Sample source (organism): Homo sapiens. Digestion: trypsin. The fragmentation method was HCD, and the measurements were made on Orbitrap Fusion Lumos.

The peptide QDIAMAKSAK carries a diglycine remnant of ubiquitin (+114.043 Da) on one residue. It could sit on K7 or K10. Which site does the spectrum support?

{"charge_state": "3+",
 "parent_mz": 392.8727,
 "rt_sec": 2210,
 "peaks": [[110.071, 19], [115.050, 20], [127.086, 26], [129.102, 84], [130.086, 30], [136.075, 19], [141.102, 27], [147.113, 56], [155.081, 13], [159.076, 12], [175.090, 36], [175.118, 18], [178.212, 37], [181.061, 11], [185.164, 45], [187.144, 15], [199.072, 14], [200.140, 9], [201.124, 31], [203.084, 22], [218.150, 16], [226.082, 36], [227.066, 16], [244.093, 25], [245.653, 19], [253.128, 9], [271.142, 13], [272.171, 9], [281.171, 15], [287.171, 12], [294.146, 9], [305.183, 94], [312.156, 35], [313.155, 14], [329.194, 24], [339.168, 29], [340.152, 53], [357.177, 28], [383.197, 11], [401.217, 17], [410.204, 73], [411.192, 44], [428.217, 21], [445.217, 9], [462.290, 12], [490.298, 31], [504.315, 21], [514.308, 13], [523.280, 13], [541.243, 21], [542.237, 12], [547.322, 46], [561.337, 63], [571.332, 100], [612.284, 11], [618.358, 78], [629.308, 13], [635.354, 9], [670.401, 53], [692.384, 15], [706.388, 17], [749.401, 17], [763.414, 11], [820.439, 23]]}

The evidence from y1 at 147.113, y2 at 218.150 and y3 at 305.183 fits K7 and not K10. The site is K7, and the peptide is written QDIAMAK[GG]SAK.

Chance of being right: 0.99
Peak labels:
129.10 y1-H2O
130.09 y1-NH3
147.11 y1
159.08 internal SA
175.09 internal AM-CO
200.14 y2-H2O
201.12 y2-NH3
203.08 internal AM
218.15 y2
226.08 b2-H2O
227.07 b2-NH3
244.09 b2
287.17 y3-H2O
305.18 y3
339.17 b3-H2O
340.15 b3-NH3
357.18 b3
401.22 internal AK[GG]S
410.20 b4-H2O
411.19 b4-NH3
428.22 b4
541.24 b5-H2O
542.24 b5-NH3
547.32 y4
612.28 b6-H2O
618.36 y5
749.40 y6
820.44 y7